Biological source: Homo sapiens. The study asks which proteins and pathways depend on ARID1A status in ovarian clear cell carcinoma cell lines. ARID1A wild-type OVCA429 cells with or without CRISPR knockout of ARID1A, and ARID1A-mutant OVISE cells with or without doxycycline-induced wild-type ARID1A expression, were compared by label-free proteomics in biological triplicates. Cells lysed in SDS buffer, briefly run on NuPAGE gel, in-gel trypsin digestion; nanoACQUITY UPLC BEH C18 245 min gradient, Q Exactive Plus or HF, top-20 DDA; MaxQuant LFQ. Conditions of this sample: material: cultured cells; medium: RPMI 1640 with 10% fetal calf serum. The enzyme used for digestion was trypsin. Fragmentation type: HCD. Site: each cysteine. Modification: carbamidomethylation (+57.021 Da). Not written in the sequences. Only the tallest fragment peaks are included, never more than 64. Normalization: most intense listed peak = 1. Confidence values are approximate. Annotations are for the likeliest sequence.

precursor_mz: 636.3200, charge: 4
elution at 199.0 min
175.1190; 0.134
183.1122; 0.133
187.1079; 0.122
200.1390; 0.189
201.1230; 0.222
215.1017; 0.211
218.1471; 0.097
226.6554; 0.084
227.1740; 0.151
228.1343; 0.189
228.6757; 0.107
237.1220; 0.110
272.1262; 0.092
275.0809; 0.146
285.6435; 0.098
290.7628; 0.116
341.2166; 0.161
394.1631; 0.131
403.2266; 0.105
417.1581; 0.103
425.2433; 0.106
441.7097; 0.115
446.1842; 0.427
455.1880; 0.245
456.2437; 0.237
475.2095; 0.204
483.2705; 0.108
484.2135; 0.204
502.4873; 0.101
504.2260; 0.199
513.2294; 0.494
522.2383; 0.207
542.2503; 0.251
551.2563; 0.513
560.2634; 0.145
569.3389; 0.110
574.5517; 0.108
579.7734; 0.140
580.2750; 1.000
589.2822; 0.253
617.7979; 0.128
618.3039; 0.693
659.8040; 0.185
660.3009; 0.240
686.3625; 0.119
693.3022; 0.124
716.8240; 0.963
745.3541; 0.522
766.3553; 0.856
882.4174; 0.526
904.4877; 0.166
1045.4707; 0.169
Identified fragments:
* 175.1190 = y1
* 745.3541 = y7
* 882.4174 = y8
* 441.7097 = y8++
* 1045.4707 = y9
* 659.8040 = y11++
* 716.8240 = y12++
* 766.3553 = y13++
* 456.2437 = b4
* 569.3389 = b5
* 201.1230 = a2
* 341.2166 = internal-INL
* 660.3009 = y11++ 13C
Assignment: LDINLLDNVVNCLYHGEGAQQR with an M+1 precursor, 90%
Modified residues: only the fixed ones
Elemental formula: C108H173N33O36S
Matched intensity: 35%
Cleavages seen: 9 of 21
Source protein: Exportin-1 (XPO1, O14980)
Protein positions: 23-44
Observed mass: 2541.251 Da (M+1 peak)